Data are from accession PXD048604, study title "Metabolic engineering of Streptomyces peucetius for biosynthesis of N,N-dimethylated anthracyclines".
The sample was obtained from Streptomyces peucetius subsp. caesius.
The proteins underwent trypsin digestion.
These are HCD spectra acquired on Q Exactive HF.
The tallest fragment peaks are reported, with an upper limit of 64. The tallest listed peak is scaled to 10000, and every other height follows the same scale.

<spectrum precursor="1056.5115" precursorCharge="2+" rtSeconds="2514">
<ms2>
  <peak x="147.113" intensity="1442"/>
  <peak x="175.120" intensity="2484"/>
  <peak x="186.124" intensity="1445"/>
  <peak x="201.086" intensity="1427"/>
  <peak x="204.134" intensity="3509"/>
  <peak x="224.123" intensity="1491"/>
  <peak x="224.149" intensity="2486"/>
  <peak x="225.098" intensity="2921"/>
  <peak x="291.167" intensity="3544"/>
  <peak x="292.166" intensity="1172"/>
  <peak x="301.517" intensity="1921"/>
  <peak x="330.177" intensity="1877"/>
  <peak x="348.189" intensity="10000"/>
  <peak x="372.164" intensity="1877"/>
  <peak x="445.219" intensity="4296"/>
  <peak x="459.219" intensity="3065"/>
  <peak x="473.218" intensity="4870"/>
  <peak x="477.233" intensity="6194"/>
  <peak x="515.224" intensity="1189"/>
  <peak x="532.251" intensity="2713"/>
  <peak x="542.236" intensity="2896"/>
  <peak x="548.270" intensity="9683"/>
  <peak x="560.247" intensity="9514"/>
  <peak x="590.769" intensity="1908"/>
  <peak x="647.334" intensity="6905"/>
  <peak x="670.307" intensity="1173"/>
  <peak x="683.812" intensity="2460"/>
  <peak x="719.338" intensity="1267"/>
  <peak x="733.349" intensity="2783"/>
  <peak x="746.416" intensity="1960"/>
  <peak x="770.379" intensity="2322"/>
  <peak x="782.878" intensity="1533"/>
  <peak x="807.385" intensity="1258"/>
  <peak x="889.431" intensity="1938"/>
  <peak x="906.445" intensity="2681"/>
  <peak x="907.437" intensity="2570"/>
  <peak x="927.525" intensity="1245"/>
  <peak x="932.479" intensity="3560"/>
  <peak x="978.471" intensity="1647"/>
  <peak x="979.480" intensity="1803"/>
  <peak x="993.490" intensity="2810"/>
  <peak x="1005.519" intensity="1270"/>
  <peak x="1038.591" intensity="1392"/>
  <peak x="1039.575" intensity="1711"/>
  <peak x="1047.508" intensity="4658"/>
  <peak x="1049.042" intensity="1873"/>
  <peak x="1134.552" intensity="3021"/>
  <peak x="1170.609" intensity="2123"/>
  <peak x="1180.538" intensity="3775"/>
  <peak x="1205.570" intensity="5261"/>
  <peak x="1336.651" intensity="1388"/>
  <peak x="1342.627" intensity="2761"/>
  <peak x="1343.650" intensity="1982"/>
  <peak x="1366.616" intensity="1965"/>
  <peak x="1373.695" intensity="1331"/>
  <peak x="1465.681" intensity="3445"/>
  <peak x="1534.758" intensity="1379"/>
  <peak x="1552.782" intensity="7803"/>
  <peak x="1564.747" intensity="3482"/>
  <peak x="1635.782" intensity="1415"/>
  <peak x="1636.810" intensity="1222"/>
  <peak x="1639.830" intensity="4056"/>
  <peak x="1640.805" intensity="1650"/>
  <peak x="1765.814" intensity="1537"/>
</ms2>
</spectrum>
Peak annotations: 147.113 is y1+; 186.124 is y2-H2O+; 201.086 is internal-AE; 204.134 is y2+; 225.098 is internal-HS; 291.167 is y3+; 330.177 is y4-H2O+; 348.189 is y4+; 372.164 is internal-SFH; 445.219 is a4+; 459.219 is y5-H2O+; 473.218 is b4+; 477.233 is y5+; 532.251 is a5+; 542.236 is b5-H2O+; 548.270 is y6+; 560.247 is b5+; 590.769 is b11++; 647.334 is y7+; 683.812 is b12++; 733.349 is b13++; 746.416 is y8+; 770.379 is b7+; 782.878 is b14++; 889.431 is b8-H2O+; 907.437 is b8+; 932.479 is y9+; 978.471 is b9+; 979.480 is b9+ 13C; 1047.508 is y10+; 1134.552 is y11+; 1180.538 is b11+; 1205.570 is y12+; 1342.627 is y13+; 1366.616 is b12+; 1465.681 is b13+; 1534.758 is y15-H2O+; 1552.782 is y15+; 1564.747 is b14+; 1635.782 is b15+; 1639.830 is y16+
Call: TSFHSPLHASDWVVAEGSGK (firm)
Modified residues: none
Formula: C94H138N26O30
Monoisotopic mass: 2111.0072 Da
Protein: AIM24 family protein (OGH68_25220, A0ABY6IF18)
Residues the ladder does not order: T1-H4, P6-L7